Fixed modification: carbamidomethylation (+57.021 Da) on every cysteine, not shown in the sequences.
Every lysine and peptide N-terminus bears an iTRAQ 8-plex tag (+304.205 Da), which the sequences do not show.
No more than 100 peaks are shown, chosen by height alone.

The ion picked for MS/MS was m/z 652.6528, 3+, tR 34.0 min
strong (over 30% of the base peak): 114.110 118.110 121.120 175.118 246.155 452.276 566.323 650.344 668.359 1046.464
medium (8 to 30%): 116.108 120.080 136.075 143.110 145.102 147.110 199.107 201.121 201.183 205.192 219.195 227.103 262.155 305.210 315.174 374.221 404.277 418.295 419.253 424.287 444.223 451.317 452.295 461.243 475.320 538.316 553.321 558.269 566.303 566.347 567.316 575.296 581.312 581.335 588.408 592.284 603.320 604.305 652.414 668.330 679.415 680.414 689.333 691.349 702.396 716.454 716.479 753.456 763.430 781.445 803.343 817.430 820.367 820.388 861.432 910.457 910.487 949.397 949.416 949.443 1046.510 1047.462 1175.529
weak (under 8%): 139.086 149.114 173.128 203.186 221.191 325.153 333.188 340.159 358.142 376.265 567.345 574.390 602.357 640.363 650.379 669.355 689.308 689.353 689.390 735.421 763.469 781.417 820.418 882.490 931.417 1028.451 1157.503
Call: FESLEPEMNNQASR
P(correct): 0.99
Mods: only the fixed ones | Elemental formula: C75[13C]7H130N23[15N]O29S | Mass error: +0.2 ppm | Bonds covered: 13 of 13 | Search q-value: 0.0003
Annotation:
175.118: y_1
262.155: y_2
333.188: y_3
461.243: y_4
575.296: y_5
689.333: y_6
820.367: y_7
949.416: y_8
1046.464: y_9
1175.529: y_10
452.276: b_1
581.312: b_2
668.359: b_3
781.445: b_4
910.487: b_5
315.174: y_3-18
444.223: y_4-17
558.269: y_5-17
803.343: y_7-17
931.417: y_8-18
1028.451: y_9-18
1157.503: y_10-18
650.344: b_3-18
763.430: b_4-18
424.287: a_1
553.321: a_2
640.363: a_3
882.490: a_5
358.142: PEM internal
305.210: intact tag
114.110: reporter
116.108: reporter
118.110: reporter
121.120: reporter
1047.462: y_9 M+1

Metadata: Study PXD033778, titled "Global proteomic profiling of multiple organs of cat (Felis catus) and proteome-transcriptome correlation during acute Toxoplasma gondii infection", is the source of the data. Organism(s): Felis catus. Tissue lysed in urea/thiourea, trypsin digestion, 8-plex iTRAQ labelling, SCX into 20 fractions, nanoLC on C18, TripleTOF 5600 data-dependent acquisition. Sample conditions: time: 7 days post-infection. Proteolytic enzyme: trypsin. Instrument of acquisition: TripleTOF 5600.